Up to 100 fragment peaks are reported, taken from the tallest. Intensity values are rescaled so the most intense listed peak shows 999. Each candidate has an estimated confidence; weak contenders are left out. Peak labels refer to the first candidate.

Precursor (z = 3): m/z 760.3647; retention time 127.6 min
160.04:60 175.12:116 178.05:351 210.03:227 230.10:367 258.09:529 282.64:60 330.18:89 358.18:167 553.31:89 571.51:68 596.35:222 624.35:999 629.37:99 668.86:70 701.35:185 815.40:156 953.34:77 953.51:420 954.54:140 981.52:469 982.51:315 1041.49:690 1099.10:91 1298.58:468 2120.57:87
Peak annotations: y1 +R 175.12, y5 701.35, y6 +N 815.40, y8 +PE 1041.49, y10 +PC(+57.02) 1298.58, b5 553.31, b6 +A 624.35, b9 +PPY 981.52, a6 596.35, internal PC(+57.02)-CO 230.10, internal PC(+57.02) 258.09, internal PPY 358.18
Shortlist:
1. RGEPLAPPYPC(+57.02)PENPWGWR: strong
Calculated monoisotopic mass: 2278.0742 Da; Intensity explained: 67%; Bonds covered: 7 of 18; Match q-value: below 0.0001; From protein: Kinteoplast poly(A) polymerase complex 1 subunit (LtaPh_3228700, A0A640KPE5); Location: 812-830; Organism: Leishmania tarentolae; Observed mass: 2278.072 Da

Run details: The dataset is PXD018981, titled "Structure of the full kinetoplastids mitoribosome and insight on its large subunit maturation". Species in the dataset: Leishmania tarentolae and Trypanosoma cruzi cruzi. The proteins had been digested by trypsin. Data were collected on Q Exactive.